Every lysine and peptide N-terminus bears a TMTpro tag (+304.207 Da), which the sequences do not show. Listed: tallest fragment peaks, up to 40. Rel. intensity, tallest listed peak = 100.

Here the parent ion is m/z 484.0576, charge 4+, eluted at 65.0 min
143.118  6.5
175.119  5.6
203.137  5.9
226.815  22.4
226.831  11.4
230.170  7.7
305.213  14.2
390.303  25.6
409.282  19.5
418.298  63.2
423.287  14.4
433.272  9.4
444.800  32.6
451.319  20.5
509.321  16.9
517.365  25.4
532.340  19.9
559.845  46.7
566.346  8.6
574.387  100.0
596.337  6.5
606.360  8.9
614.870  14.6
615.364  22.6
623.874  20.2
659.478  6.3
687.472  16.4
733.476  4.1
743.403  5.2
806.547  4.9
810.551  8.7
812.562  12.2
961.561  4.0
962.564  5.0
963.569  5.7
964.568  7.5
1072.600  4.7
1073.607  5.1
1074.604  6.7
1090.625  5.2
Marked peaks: 175.119 = y1 +R; 409.282 = y4^2 +PLK; 444.800 = y5^2 +A; 509.321 = y6^2 +E; 559.845 = y7^2 +T; 623.874 = y8^2 +Q; 418.298 = b1 +I; 517.365 = b2 +V; 574.387 = b3 +G; 687.472 = b4 +L; 614.870 = y8-H2O^2; 615.364 = y8-NH3^2; 390.303 = a1; 659.478 = a4; 305.213 = whole tag
Likeliest peptide: IVGLQTEAPLKR
Posterior probability: 0.99
PTMs: only the fixed ones
Formula: C75[13C]14H155N19[15N]4O23
Mass error: -0.2 ppm
Backbone bonds with an ion: 9 of 11
Stretches of unproven order: P9-K11

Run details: Cleavage enzyme: trypsin. The measurements were made on Orbitrap Fusion Lumos.